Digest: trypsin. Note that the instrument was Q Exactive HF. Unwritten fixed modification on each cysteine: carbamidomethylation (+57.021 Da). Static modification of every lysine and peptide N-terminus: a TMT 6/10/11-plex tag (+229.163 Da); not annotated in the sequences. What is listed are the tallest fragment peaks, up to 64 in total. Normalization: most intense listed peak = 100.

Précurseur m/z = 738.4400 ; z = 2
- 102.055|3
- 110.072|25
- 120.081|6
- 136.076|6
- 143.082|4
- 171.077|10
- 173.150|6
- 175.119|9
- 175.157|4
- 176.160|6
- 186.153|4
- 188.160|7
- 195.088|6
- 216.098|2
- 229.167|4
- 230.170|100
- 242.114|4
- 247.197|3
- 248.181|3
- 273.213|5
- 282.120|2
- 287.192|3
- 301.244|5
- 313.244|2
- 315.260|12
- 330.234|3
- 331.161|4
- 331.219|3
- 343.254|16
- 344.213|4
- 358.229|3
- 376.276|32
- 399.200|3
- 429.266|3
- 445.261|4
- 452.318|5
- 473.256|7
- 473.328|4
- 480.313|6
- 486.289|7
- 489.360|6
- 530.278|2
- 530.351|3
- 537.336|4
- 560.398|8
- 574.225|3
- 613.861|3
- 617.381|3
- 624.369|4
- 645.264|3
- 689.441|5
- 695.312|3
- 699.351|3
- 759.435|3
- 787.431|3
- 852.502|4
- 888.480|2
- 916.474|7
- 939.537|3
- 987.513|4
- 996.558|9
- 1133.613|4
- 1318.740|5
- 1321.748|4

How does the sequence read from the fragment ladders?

Charge 2+ and m/z 738.4400 put the neutral mass of the precursor at 1474.865 Da.

y series from the C-terminal end, starting value H2O + H+ (19.018):
y1 376.276: +357.258 = K(+229.16)
y2 489.360: +113.084 = L/I
y3 560.398: +71.038 = A
y4 689.441: +129.043 = E
y5 852.502: +163.061 = Y
y6 939.537: +87.035 = S
y7 996.558: +57.021 = G
y8 1133.613: +137.055 = H
From the final y ion to the whole peptide (MH+): 342.26 = L/I with the terminal +229.16

For the b series, read from the N-terminus and start from a proton (1.007):
b1 343.254: +342.247 = L/I with the terminal +229.16
b2 480.313: +137.059 = H
b3 537.336: +57.023 = G
b4 624.369: +87.033 = S
b5 787.431: +163.062 = Y
b6 916.474: +129.043 = E
b7 987.513: +71.039 = A
Final b -> MH+ less water: 470.35 = perhaps K(+229.16) + L/I (order unknown)

Sequence matched: LHGSYEALK (theoretical mass 1474.855 Da). Telling L from I takes more than these masses.

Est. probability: 99%
Marked peaks: 102.055 [immonium E], 110.072 [immonium H], 136.076 [immonium Y], 230.170 [intact tag], 282.120 [internal HGS], 315.260 [a1], 343.254 [b1], 376.276 [y1], 452.318 [a2], 480.313 [b2], 489.360 [y2], 537.336 [b3], 560.398 [y3], 624.369 [b4], 689.441 [y4], 759.435 [a5], 787.431 [b5], 852.502 [y5], 888.480 [a6], 916.474 [b6], 939.537 [y6], 987.513 [b7], 996.558 [y7], 1133.613 [y8]